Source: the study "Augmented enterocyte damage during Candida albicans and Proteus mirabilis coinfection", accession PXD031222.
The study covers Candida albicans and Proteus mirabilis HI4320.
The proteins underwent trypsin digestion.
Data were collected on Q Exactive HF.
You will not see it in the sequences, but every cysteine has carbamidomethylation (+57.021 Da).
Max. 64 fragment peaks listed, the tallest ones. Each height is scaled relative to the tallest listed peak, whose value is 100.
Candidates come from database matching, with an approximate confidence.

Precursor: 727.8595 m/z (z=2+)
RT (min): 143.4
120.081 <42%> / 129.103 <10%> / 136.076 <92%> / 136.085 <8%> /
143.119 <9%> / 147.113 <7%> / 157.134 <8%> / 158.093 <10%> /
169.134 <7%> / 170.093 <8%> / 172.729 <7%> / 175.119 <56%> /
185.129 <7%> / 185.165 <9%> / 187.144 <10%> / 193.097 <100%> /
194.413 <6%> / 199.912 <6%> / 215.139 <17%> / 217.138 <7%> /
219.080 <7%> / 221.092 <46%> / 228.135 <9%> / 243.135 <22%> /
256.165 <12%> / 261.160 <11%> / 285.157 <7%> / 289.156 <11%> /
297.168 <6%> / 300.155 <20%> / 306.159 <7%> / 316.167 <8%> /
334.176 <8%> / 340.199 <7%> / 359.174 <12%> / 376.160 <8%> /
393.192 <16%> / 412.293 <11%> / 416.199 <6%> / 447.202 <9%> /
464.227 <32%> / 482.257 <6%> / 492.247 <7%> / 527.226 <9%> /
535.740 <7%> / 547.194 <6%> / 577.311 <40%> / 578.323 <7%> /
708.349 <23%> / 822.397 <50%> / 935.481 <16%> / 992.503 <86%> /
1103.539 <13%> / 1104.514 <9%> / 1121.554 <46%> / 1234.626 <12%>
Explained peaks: y1 (175.119), y2 (306.159), y3 (393.192), y4 (464.227), y5 (577.311), y6 (708.349), y7 (822.397), y8 (935.481), y9 (992.503), y10 (1121.554), y11 (1234.626), b2 (221.092), b3 (334.176), y1-NH3 (158.093), y4-NH3 (447.202), y10-H2O (1103.539), y10-NH3 (1104.514), b3-H2O (316.167), a2 (193.097), internal LA-CO (157.134), internal LA (185.129), internal IE-CO (215.139), internal SM (219.080), internal LN (228.135), internal IE (243.135), internal GLN (285.157), internal IEG (300.155), internal LNM (359.174), internal GLNM (416.199), Imm-Y (136.076)
Possible sequences:
1. GYIEGLNMLASMR	almost certain
Modified residues: none | Formula: C62H103N17O19S2 | Calculated monoisotopic mass: 1453.7058 Da | Precursor error: -0.9 ppm | Intensity explained: 77% | Backbone bonds with an ion: 11 of 12 | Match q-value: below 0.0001 | From protein: Glutamate-pyruvate aminotransferase AlaA (PMI1765, B4EZD3) | Position in protein: 263-275 | Observed mass: 1453.704 Da | Stretches of unproven order: G1-Y2